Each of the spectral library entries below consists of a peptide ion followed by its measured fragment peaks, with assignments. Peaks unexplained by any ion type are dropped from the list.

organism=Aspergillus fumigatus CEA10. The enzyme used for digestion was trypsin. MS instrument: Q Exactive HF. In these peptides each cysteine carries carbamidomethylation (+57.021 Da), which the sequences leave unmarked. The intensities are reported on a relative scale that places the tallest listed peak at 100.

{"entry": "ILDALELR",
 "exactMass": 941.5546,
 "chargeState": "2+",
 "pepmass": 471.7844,
 "data": {"158.093": [17, "y1-NH3"],"175.119": [37, "y1"],"199.182": [69, "a2"],"271.177": [14, "y2-NH3"],"288.202": [63, "y2"],"601.364": [66, "y5"],"716.394": [100, "y6"],"829.474": [25, "y7"]}}
Match probability: 0.99

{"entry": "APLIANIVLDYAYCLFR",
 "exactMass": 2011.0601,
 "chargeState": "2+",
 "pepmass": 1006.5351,
 "data": {"120.081": [19, "Imm-F"],"136.075": [15, "Imm-Y"],"141.102": [42, "a2"],"169.097": [100, "b2"],"175.119": [33, "y1"],"183.150": [39, "int. PL-CO"],"185.128": [10, "int. IA"],"211.144": [71, "int. PL"],"264.171": [19, "b3-H2O"],"282.182": [95, "b3"],"299.171": [25, "int. IAN"],"324.227": [39, "int. PLI"],"367.271": [51, "a4"],"395.265": [57, "b4"],"466.299": [12, "b5"],"563.318": [17, "b6-NH3"],"580.347": [15, "b6"],"693.437": [9, "b7"],"829.390": [14, "y6"],"992.460": [64, "y7"],"1107.498": [35, "y8"],"1220.571": [31, "y9"],"1319.642": [77, "y10"],"1432.715": [17, "y11"],"1546.766": [30, "y12"],"1617.812": [43, "y13"]}}
Match probability: 0.99

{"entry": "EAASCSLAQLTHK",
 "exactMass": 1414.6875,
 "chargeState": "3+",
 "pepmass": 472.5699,
 "data": {"129.102": [100, "y1-H2O"],"130.086": [45, "y1-NH3"],"131.081": [40, "int. AS-CO"],"133.043": [41, "Imm-C(cam)"],"147.113": [61, "y1"],"159.077": [21, "int. AS"],"173.093": [43, "a2"],"173.129": [41, "int. SL-CO"],"183.077": [42, "b2-H2O"],"201.123": [22, "int. SL"],"220.075": [24, "int. SC-CO"],"239.114": [32, "int. TH"],"248.070": [39, "int. SC"],"254.113": [16, "b3-H2O"],"266.161": [39, "y2-H2O"],"284.172": [67, "y2"],"341.145": [19, "b4-H2O"],"385.220": [51, "y3"],"498.305": [37, "y4"],"609.335": [22, "y5-NH3"],"626.365": [22, "y5"],"697.399": [85, "y6"],"810.486": [30, "y7"],"897.514": [41, "y8"]}}
Match probability: 0.99

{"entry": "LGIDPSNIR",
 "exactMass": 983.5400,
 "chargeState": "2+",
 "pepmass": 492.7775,
 "data": {"143.118": [16, "a2"],"158.092": [8, "y1-NH3"],"171.113": [13, "b2"],"175.119": [34, "y1"],"200.139": [5, "int. NI-CO"],"201.123": [7, "int. ID-CO"],"228.133": [6, "int. NI"],"229.117": [6, "int. ID"],"288.204": [8, "y2"],"385.220": [6, "y3-NH3"],"399.223": [5, "b4"],"489.279": [9, "y4"],"586.331": [100, "y5"],"701.358": [16, "y6"],"871.466": [13, "y8"]}}
Match probability: 0.99